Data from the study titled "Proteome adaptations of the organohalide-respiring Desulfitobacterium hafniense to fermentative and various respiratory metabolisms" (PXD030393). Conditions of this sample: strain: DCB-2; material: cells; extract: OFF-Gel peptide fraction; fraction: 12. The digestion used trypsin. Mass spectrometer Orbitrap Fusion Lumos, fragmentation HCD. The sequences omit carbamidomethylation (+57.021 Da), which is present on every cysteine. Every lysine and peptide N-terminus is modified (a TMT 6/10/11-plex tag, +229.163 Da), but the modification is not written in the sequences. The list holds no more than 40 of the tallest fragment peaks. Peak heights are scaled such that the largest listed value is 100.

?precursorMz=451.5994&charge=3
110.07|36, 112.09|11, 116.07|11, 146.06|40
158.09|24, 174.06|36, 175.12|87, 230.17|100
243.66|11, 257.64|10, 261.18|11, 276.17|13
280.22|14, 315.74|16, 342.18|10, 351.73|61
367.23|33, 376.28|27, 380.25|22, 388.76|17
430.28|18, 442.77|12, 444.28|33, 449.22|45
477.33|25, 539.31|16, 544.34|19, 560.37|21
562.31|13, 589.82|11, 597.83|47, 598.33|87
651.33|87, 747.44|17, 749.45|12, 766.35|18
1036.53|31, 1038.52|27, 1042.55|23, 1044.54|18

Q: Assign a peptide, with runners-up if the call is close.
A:
1. KDGQW(kyn)TR	0.90

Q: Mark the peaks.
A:
* 112.09 = R-NH3 immonium
* 158.09 = y1-NH3
* 175.12 = y1
* 230.17 = intact tag
* 276.17 = y2
* 351.73 = b2++
* 380.25 = b3++
* 444.28 = b4++
* 449.22 = y3-NH3
* 539.31 = b5++
* 651.33 = y5
* 766.35 = y6

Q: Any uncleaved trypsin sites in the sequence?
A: 1; cleavage was missed after K1.

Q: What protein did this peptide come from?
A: 5-carboxymethyl-2-hydroxymuconate Delta-isomerase (Dhaf_3056, B8G018), residues 148 to 154.

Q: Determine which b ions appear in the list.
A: b2, b3, b4 and b5.